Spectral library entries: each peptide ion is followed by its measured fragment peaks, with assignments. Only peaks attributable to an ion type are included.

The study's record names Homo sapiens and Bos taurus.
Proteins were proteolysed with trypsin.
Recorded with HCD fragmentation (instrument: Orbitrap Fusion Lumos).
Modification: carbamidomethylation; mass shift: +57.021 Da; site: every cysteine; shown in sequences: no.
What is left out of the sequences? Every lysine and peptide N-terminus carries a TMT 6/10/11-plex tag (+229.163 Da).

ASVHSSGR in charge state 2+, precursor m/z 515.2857
110.071,35 Imm-H
158.092,10 y1-NH3
175.119,34 y1
230.170,59 intact tag
273.212,16 a1
301.207,24 b1
312.687,44 b4++
319.172,10 y3
324.166,11 internal SVH
347.198,22 b5-H2O++
356.203,18 b5++
360.244,9 a2
388.239,52 b2
390.714,21 b6-H2O++
406.204,16 y4
459.313,33 a3
469.297,13 b3-H2O
487.308,100 b3
506.280,32 p-H2O++
526.237,10 y5-NH3
543.263,25 y5
596.372,10 a4
624.367,40 b4
642.332,18 y6
729.364,33 y7
ID confidence: firm

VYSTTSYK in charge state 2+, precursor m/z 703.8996
230.170,100 intact tag
301.244,30 a1
329.239,39 b1
376.276,31 y1
492.302,14 b2
539.339,12 y2
579.334,11 b3
626.371,13 y3
680.381,7 b4
727.419,11 y4
781.430,7 b5
828.467,8 y5
868.462,8 b6
915.498,17 y6
1078.562,21 y7
ID confidence: firm

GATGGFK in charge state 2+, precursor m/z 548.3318
230.170,100 intact tag
287.192,7 b1
330.234,5 a2
358.229,6 b2
376.276,32 y1
459.276,17 b3
523.344,17 y2
539.819,6 p-NH3++
573.320,18 b5
637.387,18 y4
692.392,11 a6
720.387,6 b6
738.434,6 y5
ID confidence: firm